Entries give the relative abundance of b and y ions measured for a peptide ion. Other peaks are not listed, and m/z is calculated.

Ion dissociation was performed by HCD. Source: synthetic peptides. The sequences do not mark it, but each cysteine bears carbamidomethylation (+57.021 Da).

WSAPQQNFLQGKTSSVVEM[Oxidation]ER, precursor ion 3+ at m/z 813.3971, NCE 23
(274.119, 0.13) "b2"
(345.156, 0.05) "b3"
(619.806, 0.10) "y11(2+)"
(679.308, 0.08) "y5"
(683.835, 0.08) "y12(2+)"
(693.352, 0.05) "b12(2+)"
(740.377, 0.05) "y13(2+)"
(778.376, 0.05) "y6"
(813.911, 1.00) "y14(2+)"
(865.408, 0.05) "y7"
(870.933, 0.10) "y15(2+)"
(934.962, 0.10) "y16(2+)"
(952.440, 0.05) "y8"
(998.991, 0.03) "y17(2+)"
(1047.518, 0.69) "y18(2+)"
(1053.488, 0.05) "y9"
(1083.036, 0.21) "y19(2+)"
(1126.552, 0.13) "y20(2+)"

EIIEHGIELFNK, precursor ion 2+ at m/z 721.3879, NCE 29
(147.113, 0.35) "y1"
(243.134, 0.90) "b2"
(261.156, 0.75) "y2"
(356.218, 0.20) "b3"
(408.224, 0.35) "y3"
(479.261, 0.70) "y8(2+)"
(485.261, 0.15) "b4"
(521.308, 0.25) "y4"
(543.783, 0.25) "y9(2+)"
(600.325, 0.95) "y10(2+)"
(622.320, 0.25) "b5"
(650.351, 0.30) "y5"
(656.867, 0.25) "y11(2+)"
(679.341, 0.35) "b6"
(763.435, 0.10) "y6"
(792.425, 0.30) "b7"
(820.456, 1.00) "y7"
(921.468, 0.55) "b8"
(957.515, 0.85) "y8"
(1034.552, 0.55) "b9"
(1086.558, 0.50) "y9"
(1181.620, 0.40) "b10"
(1199.642, 0.40) "y10"
(1295.663, 0.15) "b11"

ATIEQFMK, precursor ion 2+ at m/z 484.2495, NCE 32
(147.113, 0.21) "y1"
(173.092, 0.34) "b2"
(278.153, 0.19) "y2"
(398.207, 0.08) "y6(2+)"
(425.222, 0.27) "y3"
(448.731, 0.01) "y7(2+)"
(553.280, 0.31) "y4"
(682.323, 1.00) "y5"
(690.346, 0.04) "b6"
(795.407, 0.78) "y6"
(896.455, 0.10) "y7"

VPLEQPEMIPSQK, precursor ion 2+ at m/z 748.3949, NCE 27
(147.113, 0.07) "y1"
(197.128, 0.25) "b2"
(275.171, 0.04) "y2"
(310.213, 0.11) "b3"
(439.255, 0.21) "b4"
(459.256, 1.00) "y4"
(567.314, 0.43) "b5"
(572.340, 0.11) "y5"
(698.861, 0.93) "y12(2+)"
(703.381, 0.04) "y6"
(832.423, 0.04) "y7"
(924.450, 0.11) "b8"
(929.476, 0.93) "y8"
(1037.534, 0.36) "b9"
(1057.535, 0.18) "y9"
(1186.577, 0.25) "y10"
(1299.661, 0.18) "y11"

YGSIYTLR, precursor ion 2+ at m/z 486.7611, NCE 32
(175.119, 0.12) "y1"
(221.092, 0.36) "b2"
(276.661, 0.02) "y4(2+)"
(288.203, 0.04) "y2"
(308.124, 0.19) "b3"
(389.251, 0.21) "y3"
(552.314, 1.00) "y4"
(665.398, 0.28) "y5"
(752.430, 0.57) "y6"
(809.452, 0.92) "y7"

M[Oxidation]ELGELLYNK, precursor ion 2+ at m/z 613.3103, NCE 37
(147.113, 0.44) "y1"
(261.156, 0.96) "y2"
(277.085, 0.82) "b2"
(390.169, 0.53) "b3"
(424.219, 1.00) "y3"
(447.191, 0.03) "b4"
(537.303, 0.44) "y4"
(576.233, 0.05) "b5"
(650.387, 0.27) "y5"
(779.430, 0.08) "y6"
(802.401, 0.02) "b7"
(836.451, 0.53) "y7"
(949.535, 0.23) "y8"
(1078.578, 0.04) "y9"

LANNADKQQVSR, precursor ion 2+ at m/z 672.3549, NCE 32
(175.119, 0.19) "y1"
(185.128, 0.25) "b2"
(262.151, 0.38) "y2"
(299.171, 0.19) "b3"
(361.219, 0.25) "y3"
(413.214, 0.12) "b4"
(484.251, 0.12) "b5"
(489.278, 0.31) "y4"
(523.273, 0.38) "y9(2+)"
(580.294, 1.00) "y10(2+)"
(599.278, 0.06) "b6"
(615.813, 1.00) "y11(2+)"
(617.337, 0.50) "y5"
(745.432, 0.50) "y6"
(860.458, 0.69) "y7"
(931.496, 0.44) "y8"
(1045.538, 0.31) "y9"
(1159.581, 0.25) "y10"

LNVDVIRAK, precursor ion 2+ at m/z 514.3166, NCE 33
(147.113, 0.06) "y1"
(218.150, 0.03) "y2"
(228.134, 0.76) "b2"
(293.705, 0.02) "y5(2+)"
(327.203, 0.05) "b3"
(351.219, 0.02) "y6(2+)"
(374.251, 0.11) "y3"
(400.753, 0.11) "y7(2+)"
(405.745, 0.02) "b7(2+)"
(442.230, 0.06) "b4"
(457.775, 0.15) "y8(2+)"
(487.335, 0.27) "y4"
(541.298, 0.02) "b5"
(586.404, 0.43) "y5"
(654.382, 0.01) "b6"
(701.430, 1.00) "y6"
(800.499, 0.73) "y7"
(810.483, 0.05) "b7"
(881.520, 0.03) "b8"
(914.542, 0.26) "y8"

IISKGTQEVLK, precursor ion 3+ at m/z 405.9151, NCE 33
(147.113, 0.43) "y1"
(227.175, 0.05) "b2"
(260.197, 0.28) "y2"
(359.265, 0.13) "y3"
(451.769, 0.29) "y8(2+)"
(488.308, 0.11) "y4"
(495.285, 0.36) "y9(2+)"
(551.827, 0.11) "y10(2+)"
(616.366, 0.07) "y5"
(717.414, 0.11) "y6"
(728.430, 0.02) "b7"
(774.436, 1.00) "y7"
(857.473, 0.02) "b8"
(902.531, 0.13) "y8"
(989.563, 0.13) "y9"

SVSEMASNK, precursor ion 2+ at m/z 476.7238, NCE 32
(147.113, 0.13) "y1"
(187.108, 0.39) "b2"
(261.156, 0.13) "y2"
(274.140, 0.03) "b3"
(348.188, 0.19) "y3"
(419.225, 0.18) "y4"
(550.265, 0.27) "y5"
(679.308, 0.11) "y6"
(766.340, 1.00) "y7"

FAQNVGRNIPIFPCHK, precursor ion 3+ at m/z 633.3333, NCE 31
(147.113, 0.08) "y1"
(219.113, 0.21) "b2"
(284.172, 0.16) "y2"
(347.171, 0.07) "b3"
(444.228, 0.23) "b8(2+)"
(449.734, 0.19) "y7(2+)"
(500.770, 0.11) "b9(2+)"
(541.255, 0.71) "y4"
(549.296, 0.03) "b10(2+)"
(669.859, 0.24) "y11(2+)"
(688.324, 0.51) "y5"
(719.393, 0.09) "y12(2+)"
(776.414, 0.23) "y13(2+)"
(801.408, 0.12) "y6"
(840.444, 0.19) "y14(2+)"
(875.962, 0.19) "y15(2+)"
(887.448, 0.51) "b8"
(898.460, 1.00) "y7"
(1000.532, 0.29) "b9"

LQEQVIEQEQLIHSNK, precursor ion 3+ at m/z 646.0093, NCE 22
(242.150, 0.23) "b2"
(371.193, 0.03) "b3"
(485.247, 0.03) "y4"
(598.320, 0.03) "b5"
(613.312, 0.06) "y10(2+)"
(669.854, 0.13) "y11(2+)"
(711.404, 0.02) "b6"
(719.388, 0.09) "y12(2+)"
(783.418, 0.16) "y13(2+)"
(847.939, 1.00) "y14(2+)"
(911.968, 0.09) "y15(2+)"
(1225.606, 0.01) "b10"

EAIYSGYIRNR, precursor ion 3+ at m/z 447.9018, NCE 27
(175.119, 0.01) "y1"
(201.087, 0.03) "b2"
(389.720, 0.11) "y6(2+)"
(433.236, 0.53) "y7(2+)"
(514.767, 1.00) "y8(2+)"
(571.309, 0.29) "y9(2+)"
(606.828, 0.05) "y10(2+)"